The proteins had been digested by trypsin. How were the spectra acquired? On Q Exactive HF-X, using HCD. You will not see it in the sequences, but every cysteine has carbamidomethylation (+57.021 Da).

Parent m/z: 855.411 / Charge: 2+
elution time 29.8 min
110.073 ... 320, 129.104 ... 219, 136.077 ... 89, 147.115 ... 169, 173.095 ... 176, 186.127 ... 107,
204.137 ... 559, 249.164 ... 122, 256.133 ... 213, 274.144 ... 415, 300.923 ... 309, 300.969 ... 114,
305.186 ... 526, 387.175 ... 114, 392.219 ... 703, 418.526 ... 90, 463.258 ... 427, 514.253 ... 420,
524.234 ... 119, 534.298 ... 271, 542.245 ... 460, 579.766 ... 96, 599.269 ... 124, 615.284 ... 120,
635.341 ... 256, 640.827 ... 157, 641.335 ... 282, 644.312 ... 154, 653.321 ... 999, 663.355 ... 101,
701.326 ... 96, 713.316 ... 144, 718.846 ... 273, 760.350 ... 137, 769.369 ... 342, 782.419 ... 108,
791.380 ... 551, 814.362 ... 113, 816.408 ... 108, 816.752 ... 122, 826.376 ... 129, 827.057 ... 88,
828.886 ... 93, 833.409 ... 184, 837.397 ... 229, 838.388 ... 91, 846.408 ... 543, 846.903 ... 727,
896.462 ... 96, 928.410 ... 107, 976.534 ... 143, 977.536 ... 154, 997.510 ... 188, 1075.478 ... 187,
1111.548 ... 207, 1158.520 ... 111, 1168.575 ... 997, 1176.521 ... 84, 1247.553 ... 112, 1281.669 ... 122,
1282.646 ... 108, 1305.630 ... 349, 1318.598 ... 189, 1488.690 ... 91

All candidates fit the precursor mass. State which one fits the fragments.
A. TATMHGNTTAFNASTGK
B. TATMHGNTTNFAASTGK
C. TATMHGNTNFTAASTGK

The answer is C.

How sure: 0.99
Interpreted peaks: 110.07 = imm(H); 129.10 = y1-18; 147.12 = y1; 173.10 = b2; 186.13 = y2-18; 204.14 = y2; 256.13 = b3-18; 274.14 = b3; 305.19 = y3; 387.18 = b4-18; 392.22 = y4; 463.26 = y5; 514.25 = a5; 524.23 = b5-18; 534.30 = y6; 542.25 = b5; 579.77 = b11-18^2; 599.27 = b6; 615.28 = b12-18^2; 635.34 = y7; 644.31 = y13-18^2; 653.32 = y13^2; 713.32 = b7; 718.85 = y14^2; 769.37 = y15^2; 782.42 = y8; 814.36 = b8; 846.41 = parent-18^2; 846.90 = parent-17^2; 896.46 = y9; 928.41 = b9; 997.51 = y10; 1075.48 = b10; 1111.55 = y11; 1158.52 = b11-18; 1168.58 = y12; 1176.52 = b11; 1247.55 = b12; 1305.63 = y13; 1318.60 = b13; 1488.69 = b15-18